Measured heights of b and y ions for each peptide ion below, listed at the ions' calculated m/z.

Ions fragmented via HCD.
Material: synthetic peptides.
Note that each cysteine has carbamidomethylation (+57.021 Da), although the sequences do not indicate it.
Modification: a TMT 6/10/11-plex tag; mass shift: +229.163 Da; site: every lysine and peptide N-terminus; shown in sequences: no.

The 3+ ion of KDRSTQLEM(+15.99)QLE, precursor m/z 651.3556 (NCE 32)
148.060	39	y1
261.145	27	y2
294.218	3	b1²⁺
351.731	10	b2²⁺
429.782	1	b3²⁺
523.822	4	b5²⁺
536.238	2	y4
587.428	2	b1
587.851	23	b6²⁺
644.393	25	b7²⁺
702.455	6	b2
708.914	100	b8²⁺
782.432	60	b9²⁺
846.461	60	b10²⁺
903.003	4	b11²⁺

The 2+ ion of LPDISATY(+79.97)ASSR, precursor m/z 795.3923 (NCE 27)
175.119	7	y1
262.151	4	y2
343.254	100	b1
349.183	3	y3
420.220	2	y4
555.334	36	b3
624.269	7	y11²⁺
663.250	2	y5
668.418	8	b4
764.297	2	y6
826.487	3	b6
835.335	4	y7
922.367	8	y8
927.535	2	b7
1035.451	23	y9
1241.602	2	b9
1247.530	49	y11
1328.634	1	b10
1415.666	1	b11

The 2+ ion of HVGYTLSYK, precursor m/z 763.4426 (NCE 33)
367.229	100	b1
376.276	47	y1
466.298	69	b2
523.319	29	b3
539.339	21	y2
626.371	36	y3
686.382	26	b4
739.455	17	y4
787.430	10	b5
840.503	27	y5
900.514	7	b6
987.546	12	b7
1003.566	10	y6
1060.588	86	y7
1150.609	7	b8
1159.656	60	y8

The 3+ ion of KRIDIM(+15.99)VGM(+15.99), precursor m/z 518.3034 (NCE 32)
166.053	46	y1
223.075	38	y2
322.143	5	y3
372.268	2	b2²⁺
428.810	1	b3²⁺
486.324	65	b4²⁺
542.866	25	b5²⁺
616.383	100	b6²⁺
665.918	30	b7²⁺
694.428	67	b8²⁺

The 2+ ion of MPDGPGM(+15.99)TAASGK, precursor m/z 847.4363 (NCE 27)
361.211	71	b1
376.276	5	y1
433.297	6	y2
458.263	2	b2
520.329	9	y3
561.295	3	y10²⁺
573.290	100	b3
591.366	7	y4
630.312	7	b4
662.403	9	y5
667.335	67	y12²⁺
763.451	6	y6
931.422	2	b7
1064.561	4	y9
1121.582	40	y10
1174.543	2	b10
1333.662	18	y12

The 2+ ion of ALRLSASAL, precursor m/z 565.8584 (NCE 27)
132.102	13	y1
203.139	21	y2
290.171	7	y3
301.207	10	b1
342.242	7	b4²⁺
361.208	2	y4
385.758	8	b5²⁺
414.291	2	b2
421.276	4	b6²⁺
464.793	34	b7²⁺
500.311	100	b8²⁺
561.324	2	y6
570.393	3	b3
717.425	2	y7
841.546	2	b6
928.578	2	b7
999.615	3	b8

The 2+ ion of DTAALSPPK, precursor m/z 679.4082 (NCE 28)
345.197	18	b1
376.276	20	y1
446.245	11	b2
473.328	13	y2
517.282	20	b3
570.381	100	y3
588.319	35	b4
657.413	65	y4
701.403	53	b5
770.497	12	y5
788.435	73	b6
841.534	12	y6
885.488	1	b7
912.572	5	y7
1013.619	5	y8

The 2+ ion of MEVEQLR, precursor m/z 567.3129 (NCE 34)
175.119	100	y1
288.203	8	y2
361.211	24	b1
416.262	48	y3
490.253	59	b2
545.304	12	y4
589.322	65	b3
644.373	36	y5
718.364	90	b4
773.415	30	y6
846.423	84	b5
959.507	28	b6

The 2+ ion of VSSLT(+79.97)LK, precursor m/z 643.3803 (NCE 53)
329.239	100	b1
376.276	97	y1
416.271	71	b2
489.360	28	y2
503.303	63	b3
616.387	17	b4

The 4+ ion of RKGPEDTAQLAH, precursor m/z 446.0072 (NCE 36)
156.077	100	y1
227.114	16	y2
299.873	1	b4³⁺
340.198	3	y3
342.887	4	b5³⁺
372.268	1	b2²⁺
381.229	40	b6³⁺
414.912	10	b7³⁺
438.591	26	b8³⁺
468.257	2	y4
481.277	79	b9³⁺
513.827	4	b5²⁺
518.972	7	b10³⁺
539.294	3	y5
542.651	4	b11³⁺
571.340	24	b6²⁺
621.864	13	b7²⁺
640.341	1	y6
657.383	49	b8²⁺
721.412	88	b9²⁺
777.954	8	b10²⁺
1313.758	1	b8

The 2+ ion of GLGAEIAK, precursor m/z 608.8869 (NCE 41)
287.192	46	b1
376.276	41	y1
400.276	25	b2
447.313	55	y2
457.297	24	b3
528.334	32	b4
560.397	24	y3
657.377	100	b5
689.440	15	y4
760.477	6	y5
770.461	39	b6
817.498	29	y6
841.498	25	b7
930.582	6	y7